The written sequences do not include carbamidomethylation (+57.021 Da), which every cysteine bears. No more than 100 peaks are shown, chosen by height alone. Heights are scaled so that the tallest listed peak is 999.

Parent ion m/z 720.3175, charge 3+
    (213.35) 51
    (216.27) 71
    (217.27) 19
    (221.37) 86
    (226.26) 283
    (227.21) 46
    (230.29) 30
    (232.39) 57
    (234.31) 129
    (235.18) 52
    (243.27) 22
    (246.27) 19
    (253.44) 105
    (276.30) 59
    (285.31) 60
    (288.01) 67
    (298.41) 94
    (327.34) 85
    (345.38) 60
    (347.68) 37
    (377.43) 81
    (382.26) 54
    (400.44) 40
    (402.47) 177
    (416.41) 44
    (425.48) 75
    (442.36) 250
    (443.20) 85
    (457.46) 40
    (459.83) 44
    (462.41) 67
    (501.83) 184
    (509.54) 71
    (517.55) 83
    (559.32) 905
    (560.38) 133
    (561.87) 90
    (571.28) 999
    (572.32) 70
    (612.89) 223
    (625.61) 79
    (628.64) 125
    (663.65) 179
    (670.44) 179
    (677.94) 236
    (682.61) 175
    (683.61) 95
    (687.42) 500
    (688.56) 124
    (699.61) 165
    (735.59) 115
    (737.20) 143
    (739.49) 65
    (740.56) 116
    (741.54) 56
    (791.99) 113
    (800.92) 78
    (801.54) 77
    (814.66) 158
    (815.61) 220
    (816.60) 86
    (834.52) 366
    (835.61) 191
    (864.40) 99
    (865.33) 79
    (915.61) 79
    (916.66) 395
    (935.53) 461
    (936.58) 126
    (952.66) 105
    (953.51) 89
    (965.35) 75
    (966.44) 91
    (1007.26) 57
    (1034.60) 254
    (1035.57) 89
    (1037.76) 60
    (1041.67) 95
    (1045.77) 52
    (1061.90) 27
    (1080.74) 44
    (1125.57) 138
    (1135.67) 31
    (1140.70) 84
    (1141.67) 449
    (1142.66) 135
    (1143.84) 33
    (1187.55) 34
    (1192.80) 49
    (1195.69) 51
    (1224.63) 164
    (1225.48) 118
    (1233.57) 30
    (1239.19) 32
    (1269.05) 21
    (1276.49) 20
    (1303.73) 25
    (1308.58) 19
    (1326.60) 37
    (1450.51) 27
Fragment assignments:
234.31	y2
462.41	y4
559.32	y5
687.42	y6
834.52	y7
935.53	y8
1034.60	y9
285.31	b2
864.40	b7
965.35	b8
1125.57	b9
1224.63	b10
612.89	b10++
663.65	b11++
737.20	b12++
800.92	b13++
216.27	y2-H2O
670.44	y6-NH3
382.26	b3-H2O
791.99	b13-H2O++
560.38	y5 isotope
688.56	y6 isotope
835.61	y7 isotope
936.58	y8 isotope
1035.57	y9 isotope
1225.48	b10 isotope
Best candidate: HFDGEDYTCVTFQPDLSK (0.99)
Mods: only the fixed ones; Molecular formula: C95H135N23O33S; Matched intensity: 40%; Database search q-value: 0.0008; Measured neutral mass: 2157.931 Da

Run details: Origin (species): Gallus gallus. Peptides were generated by digestion with trypsin. Spectrometer: LTQ Orbitrap Velos. Fragment m/z values are accurate only to about 0.5.